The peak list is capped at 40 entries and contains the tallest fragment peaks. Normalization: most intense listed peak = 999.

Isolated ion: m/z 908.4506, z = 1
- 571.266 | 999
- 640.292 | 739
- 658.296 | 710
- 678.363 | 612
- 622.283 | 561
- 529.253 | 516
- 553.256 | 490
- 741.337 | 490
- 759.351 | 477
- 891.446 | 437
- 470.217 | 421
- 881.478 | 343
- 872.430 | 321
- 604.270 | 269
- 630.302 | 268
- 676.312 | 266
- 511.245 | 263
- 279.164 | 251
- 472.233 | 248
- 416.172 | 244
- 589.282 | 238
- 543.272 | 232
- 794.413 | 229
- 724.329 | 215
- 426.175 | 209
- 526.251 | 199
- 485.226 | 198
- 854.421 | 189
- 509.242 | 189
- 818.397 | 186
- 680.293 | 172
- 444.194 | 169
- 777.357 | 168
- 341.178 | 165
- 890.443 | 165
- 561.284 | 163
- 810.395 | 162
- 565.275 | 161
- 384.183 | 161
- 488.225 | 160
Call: ETLGSTSTI
ID confidence: confident
Formula: C37H65N9O17; Error: -7.2 ppm; Matched intensity: 36%; Backbone bonds with an ion: 6 of 8; Residues whose order the peaks leave open: E1-T2, G4-S5
Ions assigned: 470.217 [b5-H2O], 488.225 [b5], 561.284 [a6], 565.275 [y6], 571.266 [b6-H2O], 589.282 [b6], 658.296 [b7-H2O], 676.312 [b7], 678.363 [y7], 759.351 [b8-H2O], 777.357 [b8], 890.443 [parent-H2O]

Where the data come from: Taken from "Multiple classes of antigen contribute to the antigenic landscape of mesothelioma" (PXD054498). Taxon: Homo sapiens. Recorded for this sample: material: pleural effusion cells; clinical group: epithelioid malignant pleural mesothelioma; extract: HLA class I peptides (W6/32 immunoprecipitation). Peptides analyzed as is, no protease digest. Instrument | Bruker Daltonics timsTOF series.